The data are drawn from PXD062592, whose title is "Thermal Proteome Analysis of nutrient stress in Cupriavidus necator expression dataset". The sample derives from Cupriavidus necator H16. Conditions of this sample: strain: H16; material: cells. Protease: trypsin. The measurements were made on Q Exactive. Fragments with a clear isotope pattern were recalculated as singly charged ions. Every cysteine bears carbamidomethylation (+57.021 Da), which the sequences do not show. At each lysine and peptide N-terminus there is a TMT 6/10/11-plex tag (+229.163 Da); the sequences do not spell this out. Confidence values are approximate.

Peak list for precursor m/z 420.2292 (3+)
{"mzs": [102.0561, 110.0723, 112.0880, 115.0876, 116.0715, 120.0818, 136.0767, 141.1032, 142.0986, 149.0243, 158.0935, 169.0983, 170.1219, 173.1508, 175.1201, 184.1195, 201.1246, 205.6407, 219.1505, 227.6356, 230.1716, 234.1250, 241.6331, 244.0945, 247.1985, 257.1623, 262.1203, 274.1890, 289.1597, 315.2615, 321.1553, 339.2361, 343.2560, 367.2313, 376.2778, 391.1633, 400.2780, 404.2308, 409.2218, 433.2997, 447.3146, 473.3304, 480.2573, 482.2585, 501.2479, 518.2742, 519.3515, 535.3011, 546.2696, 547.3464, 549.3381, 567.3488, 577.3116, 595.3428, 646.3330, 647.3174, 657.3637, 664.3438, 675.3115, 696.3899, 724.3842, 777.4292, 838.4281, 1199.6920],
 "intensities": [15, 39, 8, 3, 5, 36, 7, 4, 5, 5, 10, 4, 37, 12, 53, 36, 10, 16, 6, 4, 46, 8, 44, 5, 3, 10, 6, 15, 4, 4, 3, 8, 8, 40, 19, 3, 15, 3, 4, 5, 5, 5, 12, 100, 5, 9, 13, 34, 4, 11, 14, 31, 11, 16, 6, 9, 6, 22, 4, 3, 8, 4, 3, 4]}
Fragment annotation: 175.1201 is y1 +R, 274.1890 is y2 +V, 535.3011 is y4 +NF, 664.3438 is y5 +E, 777.4292 is y6 +L, 367.2313 is b1 +H, 184.1195 is b1 2+, 482.2585 is b2 +D, 241.6331 is b2 2+, 595.3428 is b3 +L, 724.3842 is b4 +E, 838.4281 is b5 +N, 158.0935 is y1-NH3, 257.1623 is y2-NH3, 404.2308 is y3-NH3, 518.2742 is y4-NH3, 646.3330 is y5-H2O, 647.3174 is y5-NH3, 339.2361 is a1, 567.3488 is a3, 696.3899 is a4, 234.1250 is internal-NF-CO, 244.0945 is internal-EN, 262.1203 is internal-NF, 391.1633 is internal-ENF, 102.0561 is imm E, 110.0723 is imm H, 112.0880 is imm R-NH3, 120.0818 is imm F, 230.1716 is intact tag
Peptide call: HDLENFVR
Match confidence: 99%
Next best: none
Mass error: -0.9 ppm
Matched intensity: 70%
Bonds covered: 7 of 7
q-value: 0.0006
Taxon: Cupriavidus necator
Precursor neutral mass: 1257.666 Da